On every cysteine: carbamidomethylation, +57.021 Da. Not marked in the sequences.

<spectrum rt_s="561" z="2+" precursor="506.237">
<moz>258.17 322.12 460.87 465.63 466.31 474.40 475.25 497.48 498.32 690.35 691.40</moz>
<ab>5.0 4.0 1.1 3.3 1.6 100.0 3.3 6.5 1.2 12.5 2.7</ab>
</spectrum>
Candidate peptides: no peptide assigned

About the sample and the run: The biological source of the sample is Bacillus subtilis subsp. subtilis str. 168. Protease used: trypsin. The fragments were produced by CID. The fragment scans are low resolution (about ±0.5 m/z).